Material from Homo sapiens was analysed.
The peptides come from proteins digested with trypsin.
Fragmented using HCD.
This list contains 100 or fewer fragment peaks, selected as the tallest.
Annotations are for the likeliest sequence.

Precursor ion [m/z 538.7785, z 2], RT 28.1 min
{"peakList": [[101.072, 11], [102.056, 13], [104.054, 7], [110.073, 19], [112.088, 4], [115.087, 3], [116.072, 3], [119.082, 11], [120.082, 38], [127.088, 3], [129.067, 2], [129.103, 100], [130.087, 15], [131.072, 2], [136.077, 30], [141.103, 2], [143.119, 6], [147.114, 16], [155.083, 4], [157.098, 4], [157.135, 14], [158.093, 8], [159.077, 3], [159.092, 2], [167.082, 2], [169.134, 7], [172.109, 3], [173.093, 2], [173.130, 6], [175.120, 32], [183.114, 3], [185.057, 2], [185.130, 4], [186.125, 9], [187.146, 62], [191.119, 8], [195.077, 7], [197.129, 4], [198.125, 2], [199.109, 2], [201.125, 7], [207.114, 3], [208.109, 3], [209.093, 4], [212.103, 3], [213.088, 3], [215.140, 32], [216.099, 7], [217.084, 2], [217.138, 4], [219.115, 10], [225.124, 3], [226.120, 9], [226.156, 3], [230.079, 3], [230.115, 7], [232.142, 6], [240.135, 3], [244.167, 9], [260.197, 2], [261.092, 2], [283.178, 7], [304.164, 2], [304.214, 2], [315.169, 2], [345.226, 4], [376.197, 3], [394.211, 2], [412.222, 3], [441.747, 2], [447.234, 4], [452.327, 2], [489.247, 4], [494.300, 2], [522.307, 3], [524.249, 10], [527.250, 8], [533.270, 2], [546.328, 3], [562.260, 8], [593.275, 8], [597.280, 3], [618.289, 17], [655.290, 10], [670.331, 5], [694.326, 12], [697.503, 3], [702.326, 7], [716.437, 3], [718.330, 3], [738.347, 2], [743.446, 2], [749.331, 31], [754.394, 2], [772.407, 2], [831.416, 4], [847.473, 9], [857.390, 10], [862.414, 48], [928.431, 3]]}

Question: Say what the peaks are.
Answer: y(1) +R (175.120) | y(2) +E (304.164) | y(4) +NA (489.247) | y(5) +E (618.289) | y(6) +M (749.331) | y(7) +L (862.414) | b(2) +TL (215.140) | y(1)-NH3 (158.093) | b(2)-H2O (197.129) | a(2) (187.146) | imm(E) (102.056) | imm(M) (104.054) | imm(R-NH3) (112.088)

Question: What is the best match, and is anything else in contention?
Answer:
1. TLLMENAER (prob. 99%)

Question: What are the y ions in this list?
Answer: y1, y2, y4, y5, y6 and y7.

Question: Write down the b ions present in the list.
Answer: b2.

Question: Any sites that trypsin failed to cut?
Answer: Count: 0.